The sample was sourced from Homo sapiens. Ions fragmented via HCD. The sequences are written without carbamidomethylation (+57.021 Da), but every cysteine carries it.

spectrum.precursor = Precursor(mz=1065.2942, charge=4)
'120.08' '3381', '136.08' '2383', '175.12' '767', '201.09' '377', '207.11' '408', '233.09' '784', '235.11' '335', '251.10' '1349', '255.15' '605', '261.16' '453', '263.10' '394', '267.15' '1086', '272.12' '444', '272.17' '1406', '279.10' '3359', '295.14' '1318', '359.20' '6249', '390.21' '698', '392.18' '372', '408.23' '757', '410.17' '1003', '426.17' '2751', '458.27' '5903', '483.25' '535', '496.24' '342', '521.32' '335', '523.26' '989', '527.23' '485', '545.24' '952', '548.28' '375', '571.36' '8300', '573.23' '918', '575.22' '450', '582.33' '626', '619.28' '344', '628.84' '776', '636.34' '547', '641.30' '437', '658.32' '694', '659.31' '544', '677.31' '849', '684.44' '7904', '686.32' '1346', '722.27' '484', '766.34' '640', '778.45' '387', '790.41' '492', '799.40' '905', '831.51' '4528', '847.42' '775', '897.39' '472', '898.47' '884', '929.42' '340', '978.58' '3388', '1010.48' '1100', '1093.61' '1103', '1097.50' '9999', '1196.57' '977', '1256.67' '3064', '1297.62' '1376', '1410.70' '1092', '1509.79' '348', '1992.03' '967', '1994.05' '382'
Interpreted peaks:
- 175.12: y(1) +R
- 272.17: y(2) +P
- 359.20: y(3) +S
- 458.27: y(4) +V
- 571.36: y(5) +L
- 684.44: y(6) +L
- 831.51: y(7) +F
- 978.58: y(8) +F
- 1093.61: y(9) +D
- 1256.67: y(10) +Y
- 628.84: y(10)^2+
- 658.32: b(5)
- 255.15: y(2)-17
- 207.11: internal FS-28
- 235.11: internal FS
- 251.10: internal YD-28
- 261.16: internal FL
- 263.10: internal DF
- 267.15: internal FF-28
- 279.10: internal YD
- 295.14: internal FF
- 408.23: internal FFL
- 410.17: internal DFF
- 426.17: internal YDF
- 521.32: internal FFLL
- 523.26: internal DFFL
- 573.23: internal YDFF
- 120.08: F immonium
- 136.08: Y immonium
Proposed peptides:
1. (carb)-VTLWDLPGAGSPGCPADKYLKQVDFSRYDFFLLVSPR [90%]
Monoisotopic mass: 4257.1357 Da
Intensity explained: 67%
Bonds covered: 11 of 36
Protein match: Interferon-inducible GTPase 5 (IRGC, Q6NXR0)
Observed mass: 4257.148 Da
Stretches of unproven order: V1-D5, L6-R27